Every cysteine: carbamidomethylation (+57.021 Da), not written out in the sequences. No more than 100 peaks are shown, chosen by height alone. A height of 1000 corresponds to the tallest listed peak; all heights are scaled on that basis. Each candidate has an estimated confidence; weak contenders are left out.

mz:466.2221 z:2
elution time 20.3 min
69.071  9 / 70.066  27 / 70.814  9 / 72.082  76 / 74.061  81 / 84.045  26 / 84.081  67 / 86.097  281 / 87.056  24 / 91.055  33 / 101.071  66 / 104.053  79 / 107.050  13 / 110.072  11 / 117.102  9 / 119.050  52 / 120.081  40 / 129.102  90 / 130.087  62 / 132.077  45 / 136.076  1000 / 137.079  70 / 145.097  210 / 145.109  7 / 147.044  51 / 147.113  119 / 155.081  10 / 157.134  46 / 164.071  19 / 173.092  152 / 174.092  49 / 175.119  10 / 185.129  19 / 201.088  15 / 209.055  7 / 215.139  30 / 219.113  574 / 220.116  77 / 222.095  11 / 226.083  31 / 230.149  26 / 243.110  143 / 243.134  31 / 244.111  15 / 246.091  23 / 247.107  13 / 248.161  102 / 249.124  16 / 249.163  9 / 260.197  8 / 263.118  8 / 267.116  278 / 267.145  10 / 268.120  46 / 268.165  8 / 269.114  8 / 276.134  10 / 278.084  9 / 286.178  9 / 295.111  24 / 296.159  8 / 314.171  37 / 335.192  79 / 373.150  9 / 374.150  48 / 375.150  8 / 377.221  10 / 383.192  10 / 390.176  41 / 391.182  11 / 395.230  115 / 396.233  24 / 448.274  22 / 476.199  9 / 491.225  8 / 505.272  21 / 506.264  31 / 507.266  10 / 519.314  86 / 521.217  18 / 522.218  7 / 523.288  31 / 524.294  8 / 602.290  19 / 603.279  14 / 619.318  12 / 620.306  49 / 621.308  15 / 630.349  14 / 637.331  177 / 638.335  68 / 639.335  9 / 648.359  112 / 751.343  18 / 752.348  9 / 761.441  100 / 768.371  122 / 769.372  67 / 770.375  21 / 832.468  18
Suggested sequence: YMNQFTK
ID confidence: 0.99
Modifications: none
Monoisotopic mass: 930.4269 Da
Error: +2.9 ppm
Share of listed intensity explained: 57%
Bonds covered: 6 of 6
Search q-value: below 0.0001
Order taken from the database: none
Assigned peaks: 74.061 imm. T | 84.045 imm. Q-NH3 | 84.081 imm. K-NH3 | 87.056 imm. N | 101.071 imm. Q | 104.053 imm. M | 120.081 imm. F | 129.102 y1-H2O | 130.087 y1-NH3 | 136.076 imm. Y | 137.079 imm. Y M+1 | 147.113 y1 | 230.149 y2-H2O | 243.110 int. NQ | 244.111 int. NQ M+1 | 246.091 int. MN | 248.161 y2 | 249.124 int. FT | 249.163 y2 M+1 | 267.116 a2 | 268.120 a2 M+1 | 276.134 int. QF | 295.111 b2 | 374.150 int. MNQ | 375.150 int. MNQ M+1 | 377.221 y3-H2O | 390.176 int. NQF | 391.182 int. NQF M+1 | 395.230 y3 | 396.233 y3 M+1 | 491.225 int. NQFT | 505.272 y4-H2O | 506.264 y4-NH3 | 507.266 y4-NH3 M+1 | 521.217 int. MNQF | 522.218 int. MNQF M+1 | 523.288 y4 | 524.294 y4 M+1 | 619.318 y5-H2O | 620.306 y5-NH3 | 621.308 y5-NH3 M+1 | 637.331 y5 | 638.335 y5 M+1 | 639.335 y5 M+2 | 751.343 y6-NH3 | 752.348 y6-NH3 M+1 | 768.371 y6 | 769.372 y6 M+1 | 770.375 y6 M+2

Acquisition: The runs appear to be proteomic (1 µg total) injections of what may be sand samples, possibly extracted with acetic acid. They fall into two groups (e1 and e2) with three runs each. Enzyme: trypsin. Fragmentation = HCD.